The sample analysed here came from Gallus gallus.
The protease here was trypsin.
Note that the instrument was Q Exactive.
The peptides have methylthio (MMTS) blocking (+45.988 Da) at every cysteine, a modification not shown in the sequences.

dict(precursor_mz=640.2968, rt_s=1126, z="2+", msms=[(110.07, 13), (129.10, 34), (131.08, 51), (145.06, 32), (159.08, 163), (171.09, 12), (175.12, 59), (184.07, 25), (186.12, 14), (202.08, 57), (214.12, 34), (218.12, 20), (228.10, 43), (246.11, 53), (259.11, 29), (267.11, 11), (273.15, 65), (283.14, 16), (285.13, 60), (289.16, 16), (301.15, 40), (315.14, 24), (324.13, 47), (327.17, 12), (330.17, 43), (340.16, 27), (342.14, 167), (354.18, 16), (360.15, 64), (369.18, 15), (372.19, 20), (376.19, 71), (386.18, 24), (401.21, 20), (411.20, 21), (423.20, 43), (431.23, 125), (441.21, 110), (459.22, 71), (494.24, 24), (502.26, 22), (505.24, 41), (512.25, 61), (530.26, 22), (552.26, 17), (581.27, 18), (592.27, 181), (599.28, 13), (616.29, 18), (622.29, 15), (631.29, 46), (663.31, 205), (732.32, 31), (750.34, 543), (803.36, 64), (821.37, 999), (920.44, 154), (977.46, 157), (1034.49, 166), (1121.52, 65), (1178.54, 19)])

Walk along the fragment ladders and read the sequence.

The precursor at m/z 640.2968 with charge 2+ has a neutral mass of 1278.579 Da.

The y ladder begins at 19.018 (water plus a proton) and is read from the C-terminus:
y1 175.12: +156.10 = R
y2 289.16: +114.04 = N
y3 376.19: +87.03 = S
y4 505.24: +129.05 = E
y5 592.27: +87.03 = S
y6 663.31: +71.04 = A
y7 750.34: +87.03 = S
y8 821.37: +71.03 = A
y9 920.44: +99.07 = V
y10 977.46: +57.02 = G
y11 1034.49: +57.03 = G
y12 1121.52: +87.03 = S
y13 1178.54: +57.02 = G
Subtracting the last y ion from MH+: 101.05 = T

We read the b series from the N-terminus, starting from a proton (1.007):
b2 159.08: +158.07 = a gap, perhaps A + S, or G + T
b3 246.11: +87.03 = S
b(n) 360.15: +114.04 = tentatively N, or G + G
b(n) 459.22: +99.07 = V
b(n) 530.26: +71.04 = A

The matched sequence, TGSGGVASASESNR, has a theoretical mass of 1278.580 Da.

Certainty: confident
Peak assignments:
131.08,a2+
145.06,int GS
159.08,b2+
175.12,y1+
184.07,int SN-H2O
202.08,int SN
246.11,b3+
259.11,int GSGG
289.16,y2+
301.15,int SGGV
342.14,b5-H2O+
360.15,b5+
376.19,y3+
431.23,a6+
441.21,b6-H2O+
459.22,b6+
502.26,a7+
505.24,y4+
512.25,b7-H2O+
530.26,b7+
552.26,y12-H2O++
592.27,y5+
599.28,b8-H2O+
631.29,precursor-H2O++
663.31,y6+
732.32,y7-H2O+
750.34,y7+
803.36,y8-H2O+
821.37,y8+
920.44,y9+
977.46,y10+
1034.49,y11+
1121.52,y12+
1178.54,y13+